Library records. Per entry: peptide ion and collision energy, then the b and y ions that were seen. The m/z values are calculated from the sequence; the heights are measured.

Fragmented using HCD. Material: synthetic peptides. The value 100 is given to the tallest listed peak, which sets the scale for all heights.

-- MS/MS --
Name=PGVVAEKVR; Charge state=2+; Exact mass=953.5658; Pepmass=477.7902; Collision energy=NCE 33
155.081(88) "b2"
175.119(19) "y1"
254.150(64) "b3"
274.187(5) "y2"
301.685(3) "y5(2+)"
351.219(7) "y6(2+)"
353.218(10) "b4"
400.753(6) "y7(2+)"
402.282(15) "y3"
424.255(3) "b5"
429.264(14) "y8(2+)"
531.325(23) "y4"
553.298(2) "b6"
602.362(96) "y5"
701.430(100) "y6"
800.499(26) "y7"
857.520(77) "y8"

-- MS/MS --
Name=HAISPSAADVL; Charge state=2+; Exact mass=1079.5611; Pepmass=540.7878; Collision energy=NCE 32
132.102(8) "y1"
209.103(8) "b2"
231.170(9) "y2"
297.156(1) "b6(2+)"
322.187(8) "b3"
332.674(7) "b7(2+)"
368.193(10) "b8(2+)"
409.219(15) "b4"
425.706(2) "b9(2+)"
575.304(15) "y6"
593.304(16) "b6"
664.341(26) "b7"
735.378(9) "b8"
850.405(100) "b9"
949.474(6) "b10"

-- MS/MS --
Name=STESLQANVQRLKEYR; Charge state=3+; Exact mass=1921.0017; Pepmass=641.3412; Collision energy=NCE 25
175.119(3) "y1"
189.087(43) "b2"
318.130(10) "b3"
338.182(20) "y2"
405.162(12) "b4"
432.756(3) "y6(2+)"
467.225(2) "y3"
496.785(5) "y7(2+)"
518.246(4) "b5"
546.320(5) "y8(2+)"
595.320(2) "y4"
603.341(19) "y9(2+)"
607.810(1) "b11(2+)"
638.860(62) "y10(2+)"
646.304(2) "b6"
702.889(95) "y11(2+)"
708.404(1) "y5"
759.431(39) "y12(2+)"
792.921(5) "b14(2+)"
802.947(100) "y13(2+)"
867.468(96) "y14(2+)"
917.992(3) "y15(2+)"

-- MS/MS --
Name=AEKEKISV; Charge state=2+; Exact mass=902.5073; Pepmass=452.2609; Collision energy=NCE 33
118.086(35) "y1"
201.087(53) "b2"
205.118(100) "y2"
318.202(12) "y3"
329.182(9) "b3"
350.205(8) "b6(2+)"
352.221(42) "y6(2+)"
393.721(30) "b7(2+)"
416.742(15) "y7(2+)"
446.297(28) "y4"
458.225(30) "b4"
575.340(41) "y5"
699.404(32) "b6"
703.435(85) "y6"
786.436(8) "b7"
832.477(11) "y7"

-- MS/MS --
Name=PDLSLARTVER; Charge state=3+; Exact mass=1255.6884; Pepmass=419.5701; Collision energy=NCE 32
175.119(17) "y1"
213.087(14) "b2"
304.162(1) "y2"
326.171(1) "b3"
366.212(2) "y6(2+)"
403.230(1) "y3"
422.754(5) "y7(2+)"
466.270(22) "y8(2+)"
504.278(5) "y4"
522.812(64) "y9(2+)"
580.325(100) "y10(2+)"

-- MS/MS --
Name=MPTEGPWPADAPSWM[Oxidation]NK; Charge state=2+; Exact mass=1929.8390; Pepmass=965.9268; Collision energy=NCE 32
147.113(4) "y1"
229.101(12) "b2"
261.156(21) "y2"
330.148(32) "b3"
408.191(17) "y3"
459.191(15) "b4"
516.212(15) "b5"
566.758(4) "y10(2+)"
594.270(11) "y4"
681.302(4) "y5"
778.355(60) "y6"
799.344(20) "b7"
849.392(47) "y7"
900.406(23) "y16(2+)"
964.419(13) "y8"
967.434(3) "b9"
1035.456(13) "y9"
1082.461(11) "b10"
1132.509(100) "y10"
1153.498(11) "b11"
1318.589(4) "y11"
1415.641(20) "y12"
1472.663(17) "y13"

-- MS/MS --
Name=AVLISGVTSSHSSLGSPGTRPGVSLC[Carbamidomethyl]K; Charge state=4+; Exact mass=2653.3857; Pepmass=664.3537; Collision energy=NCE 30
147.113(5) "y1"
171.113(29) "b2"
284.197(30) "b3"
307.143(6) "y2"
397.281(4) "b4"
580.633(3) "y17(3+)"
586.316(8) "y11(2+)"
629.832(3) "y12(2+)"
638.655(4) "y19(3+)"
658.343(6) "y13(2+)"
672.337(14) "y20(3+)"
705.360(4) "y21(3+)"
714.885(4) "y14(2+)"
724.367(25) "y22(3+)"
753.378(100) "y23(3+)"
758.401(5) "y15(2+)"
760.402(3) "y7"
791.073(39) "y24(3+)"
801.917(10) "y16(2+)"
828.767(20) "y25(3+)"
870.446(10) "y17(2+)"
913.963(6) "y18(2+)"
957.479(8) "y19(2+)"
1008.002(13) "y20(2+)"
1057.537(3) "y21(2+)"
1086.047(3) "y22(2+)"
1129.563(10) "y23(2+)"
1171.625(3) "y11"

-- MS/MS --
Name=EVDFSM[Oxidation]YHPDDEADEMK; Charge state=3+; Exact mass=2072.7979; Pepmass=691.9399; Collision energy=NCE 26
147.113(3) "y1"
229.118(8) "b2"
278.153(5) "y2"
344.145(2) "b3"
407.196(2) "y3"
525.208(5) "y9(2+)"
593.260(2) "y5"
593.738(6) "y10(2+)"
675.269(11) "y11(2+)"
722.303(2) "y6"
748.787(19) "y12(2+)"
792.303(100) "y13(2+)"
865.837(28) "y14(2+)"
923.351(62) "y15(2+)"
1049.409(16) "y9"
1186.468(2) "y10"

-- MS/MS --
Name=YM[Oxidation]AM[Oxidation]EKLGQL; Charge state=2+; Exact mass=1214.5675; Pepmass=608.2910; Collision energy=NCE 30
132.102(12) "y1"
260.160(7) "y2"
311.106(68) "b2"
317.182(5) "y3"
382.143(21) "b3"
417.723(1) "y7(2+)"
430.266(4) "y4"
453.242(5) "y8(2+)"
526.759(16) "y9(2+)"
529.179(7) "b4"
542.744(11) "b9(2+)"
558.361(16) "y5"
658.221(8) "b5"
687.404(21) "y6"
786.316(4) "b6"
834.439(24) "y7"
899.400(9) "b7"
905.476(100) "y8"
956.422(6) "b8"
1052.511(5) "y9"
1084.480(4) "b9"

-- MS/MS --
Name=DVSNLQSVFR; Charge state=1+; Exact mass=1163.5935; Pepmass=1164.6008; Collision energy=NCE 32
175.119(41) "y1"
215.103(13) "b2"
302.135(6) "b3"
322.187(10) "y2"
416.178(17) "b4"
421.256(6) "y3"
508.288(11) "y4"
529.262(40) "b5"
636.346(6) "y5"
657.320(7) "b6"
744.352(8) "b7"
749.430(10) "y6"
843.421(3) "b8"
863.473(5) "y7"
950.505(5) "y8"
1049.574(100) "y9"

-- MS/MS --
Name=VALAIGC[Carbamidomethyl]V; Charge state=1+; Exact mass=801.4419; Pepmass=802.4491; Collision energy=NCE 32
171.113(16) "b2"
278.117(26) "y2"
284.197(82) "b3"
335.138(20) "y3"
355.234(100) "b4"
448.222(17) "y4"
468.318(9) "b5"
519.260(7) "y5"
525.340(4) "b6"
632.344(4) "y6"
685.370(3) "b7"

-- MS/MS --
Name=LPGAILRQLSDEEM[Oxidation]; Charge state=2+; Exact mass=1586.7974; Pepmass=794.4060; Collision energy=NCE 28
166.053(100) "y1"
211.144(9) "b2"
268.166(3) "b3"
295.096(20) "y2"
339.203(18) "b4"
424.138(6) "y3"
539.165(7) "y4"
565.371(5) "b6"
582.840(10) "b11(2+)"
626.197(18) "y5"
647.362(12) "b12(2+)"
711.883(39) "b13(2+)"
721.472(7) "b7"
737.864(71) "y13(2+)"
739.281(4) "y6"
849.531(13) "b8"
962.615(31) "b9"
1023.441(11) "y8"
1049.647(15) "b10"
1136.525(21) "y9"
1164.674(18) "b11"
1249.609(11) "y10"
1293.716(27) "b12"
1377.668(14) "y12"
1422.759(23) "b13"
1474.721(4) "y13"

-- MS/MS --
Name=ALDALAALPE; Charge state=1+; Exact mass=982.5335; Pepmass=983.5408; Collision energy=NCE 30
185.128(11) "b2"
245.113(33) "y2"
300.155(37) "b3"
358.197(7) "y3"
371.193(68) "b4"
484.277(32) "b5"
555.314(100) "b6"
626.351(97) "b7"
739.435(9) "b8"